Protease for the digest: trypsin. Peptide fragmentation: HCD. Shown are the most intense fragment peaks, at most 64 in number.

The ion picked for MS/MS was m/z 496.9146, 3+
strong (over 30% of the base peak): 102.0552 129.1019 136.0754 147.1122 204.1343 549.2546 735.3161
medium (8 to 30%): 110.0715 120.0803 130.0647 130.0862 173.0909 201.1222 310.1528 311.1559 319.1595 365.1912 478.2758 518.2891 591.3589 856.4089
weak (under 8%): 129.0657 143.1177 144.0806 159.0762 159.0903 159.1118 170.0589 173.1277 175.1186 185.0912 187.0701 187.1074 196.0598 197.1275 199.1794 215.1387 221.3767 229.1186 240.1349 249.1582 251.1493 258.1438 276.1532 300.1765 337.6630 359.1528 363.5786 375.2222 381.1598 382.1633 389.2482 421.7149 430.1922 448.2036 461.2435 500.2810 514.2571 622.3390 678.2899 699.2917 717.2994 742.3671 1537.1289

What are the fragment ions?
147.1122 is y1 +K, 204.1343 is y2 +G, 319.1595 is y3 +D, 448.2036 is y4 +E, 549.2546 is y5 +T, 678.2899 is y6 +E, 735.3161 is y7 +G, 365.1912 is b3 +NLH, 478.2758 is b4 +I, 591.3589 is b5 +L, 129.1019 is y1-H2O, 130.0862 is y1-NH3, 187.1074 is y2-NH3, 430.1922 is y4-H2O, 717.2994 is y7-H2O, 359.1528 is y7-H2O++, 461.2435 is b4-NH3, 159.0762 is internal GE-CO, 187.0701 is internal GE, 251.1493 is internal LH, 102.0552 is immonium E, 110.0715 is immonium H, 136.0754 is immonium Y

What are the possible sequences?
NLHILYGETEDGK (0.99)

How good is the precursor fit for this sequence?
theoretical_mz=496.9158; error=-2.4 ppm.